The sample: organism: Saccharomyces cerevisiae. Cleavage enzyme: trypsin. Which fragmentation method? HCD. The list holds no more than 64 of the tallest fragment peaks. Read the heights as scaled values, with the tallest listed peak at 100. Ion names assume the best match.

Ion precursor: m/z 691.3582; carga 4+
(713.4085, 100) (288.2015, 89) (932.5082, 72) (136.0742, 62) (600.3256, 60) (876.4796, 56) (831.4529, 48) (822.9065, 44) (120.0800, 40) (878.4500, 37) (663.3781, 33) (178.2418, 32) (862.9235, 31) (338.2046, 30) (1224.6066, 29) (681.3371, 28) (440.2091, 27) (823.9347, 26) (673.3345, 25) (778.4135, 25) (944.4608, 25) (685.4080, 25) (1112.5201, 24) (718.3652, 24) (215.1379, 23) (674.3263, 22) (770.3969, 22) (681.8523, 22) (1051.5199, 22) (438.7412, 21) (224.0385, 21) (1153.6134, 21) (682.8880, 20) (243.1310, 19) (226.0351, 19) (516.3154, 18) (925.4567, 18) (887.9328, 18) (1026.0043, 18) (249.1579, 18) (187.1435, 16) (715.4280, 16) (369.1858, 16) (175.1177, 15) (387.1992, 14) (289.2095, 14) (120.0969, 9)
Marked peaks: 175.1177 (y1 +R), 288.2015 (y2 +I), 516.3154 (y4 +ID), 663.3781 (y5 +F), 778.4135 (y6 +D), 925.4567 (y7 +F), 1224.6066 (y10 +ADI), 681.3371 (y11^2 +H), 822.9065 (y13^2 +PW), 600.3256 (b6), 713.4085 (b7 +L), 876.4796 (b8 +Y), 438.7412 (b8^2), 862.9235 (b15^2), 685.4080 (a7), 215.1379 (internal LE-28), 243.1310 (internal LE), 120.0800 (F immonium), 136.0742 (Y immonium)
Best match: RPGAFALYLEPWHADIFDFIDIR (confidence 99%)
Molecular formula: C133H188N32O33
Mass error: +0.7 ppm
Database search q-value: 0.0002
Measured neutral mass: 2761.404 Da
Order not fixed by the main ion series: R1-A6, L9-E10, P11-W12, A14-D15, I20-D21